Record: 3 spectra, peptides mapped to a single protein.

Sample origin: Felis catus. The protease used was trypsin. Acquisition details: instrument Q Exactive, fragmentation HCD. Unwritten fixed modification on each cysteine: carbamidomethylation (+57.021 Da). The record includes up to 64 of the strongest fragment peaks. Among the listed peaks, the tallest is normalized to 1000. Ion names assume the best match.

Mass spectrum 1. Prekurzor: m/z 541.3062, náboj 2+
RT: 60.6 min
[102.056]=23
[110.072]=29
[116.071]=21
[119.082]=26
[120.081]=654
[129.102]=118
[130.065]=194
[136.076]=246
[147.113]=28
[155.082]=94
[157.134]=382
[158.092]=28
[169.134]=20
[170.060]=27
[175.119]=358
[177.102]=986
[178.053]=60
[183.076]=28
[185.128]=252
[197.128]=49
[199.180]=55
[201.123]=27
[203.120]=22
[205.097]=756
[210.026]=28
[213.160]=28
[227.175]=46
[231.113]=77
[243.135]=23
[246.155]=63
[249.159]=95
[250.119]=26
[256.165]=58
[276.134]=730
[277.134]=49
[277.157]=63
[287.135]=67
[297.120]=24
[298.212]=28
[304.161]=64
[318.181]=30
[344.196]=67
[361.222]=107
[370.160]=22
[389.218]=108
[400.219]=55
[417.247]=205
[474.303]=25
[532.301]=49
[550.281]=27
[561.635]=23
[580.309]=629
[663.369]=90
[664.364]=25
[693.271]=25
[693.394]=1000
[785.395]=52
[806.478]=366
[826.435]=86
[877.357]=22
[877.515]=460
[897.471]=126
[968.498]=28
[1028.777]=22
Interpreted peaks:
- 175.119: y1 +R
- 304.161: y2 +E
- 417.247: y3 +L
- 580.309: y4 +Y
- 693.394: y5 +L
- 806.478: y6 +I
- 877.515: y7 +A
- 205.097: b2 +GF
- 276.134: b3 +A
- 389.218: b4 +I
- 158.092: y1-NH3
- 287.135: y2-NH3
- 400.219: y3-NH3
- 177.102: a2
- 361.222: a4
- 532.301: prec-H2O(2+)
- 157.134: int AI-CO
- 185.128: int AI
- 199.180: int IL-CO
- 227.175: int IL
- 243.135: int LE
- 249.159: int LY-CO
- 277.157: int LY
- 298.212: int AIL
- 102.056: Imm-E
- 120.081: Imm-F
- 136.076: Imm-Y
Candidate peptides:
- GFAILYLER (99%)

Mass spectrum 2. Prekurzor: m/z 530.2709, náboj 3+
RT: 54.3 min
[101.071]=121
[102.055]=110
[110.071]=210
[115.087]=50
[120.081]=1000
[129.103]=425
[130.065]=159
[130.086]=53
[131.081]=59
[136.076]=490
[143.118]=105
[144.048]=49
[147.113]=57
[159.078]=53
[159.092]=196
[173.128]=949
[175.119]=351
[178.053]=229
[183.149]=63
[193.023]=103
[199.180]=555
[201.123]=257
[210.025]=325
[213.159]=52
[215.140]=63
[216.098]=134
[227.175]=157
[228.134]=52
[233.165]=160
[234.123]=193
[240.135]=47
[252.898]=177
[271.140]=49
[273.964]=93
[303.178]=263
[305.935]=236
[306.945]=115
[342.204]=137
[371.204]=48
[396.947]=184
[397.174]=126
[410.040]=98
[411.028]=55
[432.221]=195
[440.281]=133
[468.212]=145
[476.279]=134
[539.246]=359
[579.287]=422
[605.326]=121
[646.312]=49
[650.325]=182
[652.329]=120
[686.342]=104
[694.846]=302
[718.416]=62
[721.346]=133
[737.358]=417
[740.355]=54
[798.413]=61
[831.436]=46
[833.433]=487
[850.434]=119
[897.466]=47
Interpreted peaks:
- 175.119: y1 +R
- 303.178: y2 +Q
- 432.221: y3 +E
- 579.287: y4 +F
- 650.325: y5 +A
- 737.358: y6 +S
- 850.434: y7 +L
- 646.312: y12(2+)
- 694.846: y13(2+) +P
- 201.123: b2 +SL
- 721.346: b8-H2O
- 173.128: a2
- 397.174: int PPSD
- 468.212: int PPSDA
- 539.246: int PPSDAA
- 101.071: Imm-Q
- 102.055: Imm-E
- 120.081: Imm-F
Candidate peptides:
- SLPPSDAALSAFEQR (99%)

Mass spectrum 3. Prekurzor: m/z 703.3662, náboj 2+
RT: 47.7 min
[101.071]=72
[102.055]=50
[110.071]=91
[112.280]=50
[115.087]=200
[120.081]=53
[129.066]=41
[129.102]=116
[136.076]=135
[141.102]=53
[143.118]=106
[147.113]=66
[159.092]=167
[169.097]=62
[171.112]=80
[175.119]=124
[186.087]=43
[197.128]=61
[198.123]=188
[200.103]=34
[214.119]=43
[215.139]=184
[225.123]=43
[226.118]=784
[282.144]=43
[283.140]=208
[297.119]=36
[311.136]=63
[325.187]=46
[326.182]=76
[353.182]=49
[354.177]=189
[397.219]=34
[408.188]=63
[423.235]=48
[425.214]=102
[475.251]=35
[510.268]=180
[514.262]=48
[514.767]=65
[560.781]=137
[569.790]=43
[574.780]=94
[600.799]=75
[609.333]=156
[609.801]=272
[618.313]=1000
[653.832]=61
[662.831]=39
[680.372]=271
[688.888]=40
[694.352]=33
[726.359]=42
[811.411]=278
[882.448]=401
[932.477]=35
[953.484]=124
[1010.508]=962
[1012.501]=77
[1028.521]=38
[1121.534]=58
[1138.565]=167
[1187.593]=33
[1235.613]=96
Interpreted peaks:
- 175.119: y1 +R
- 423.235: y3 +TF
- 510.268: y4 +S
- 609.333: y5 +V
- 680.372: y6 +A
- 811.411: y7 +M
- 882.448: y8 +A
- 953.484: y9 +A
- 1010.508: y10 +G
- 1138.565: y11 +Q
- 569.790: y11(2+)
- 1235.613: y12 +P
- 618.313: y12(2+)
- 653.832: y13(2+) +A
- 171.112: b2 +VA
- 726.359: b8
- 1121.534: y11-NH3
- 560.781: y11-H2O(2+)
- 609.801: y12-NH3(2+)
- 143.118: a2
- 129.066: int GA
- 141.102: int AP-CO
- 169.097: int AP
- 186.087: int QG
- 198.123: int PQ-CO
- 200.103: int GAA
- 226.118: int PQ
- 283.140: int PQG
- 354.177: int APQG
- 425.214: int PQGAA
- 101.071: Imm-Q
- 120.081: Imm-F
Candidate peptides:
- VAPQGAAMAVSTFR (99%)

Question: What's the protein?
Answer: Complement C8 gamma chain (C8G, A0ABI8AH58).

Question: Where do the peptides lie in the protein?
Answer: VAPQGAAMAVSTFR (142-155), GFAILYLER (199-207), SLPPSDAALSAFEQR (219-233).

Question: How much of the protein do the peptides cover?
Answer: 38 of its 267 residues (14%).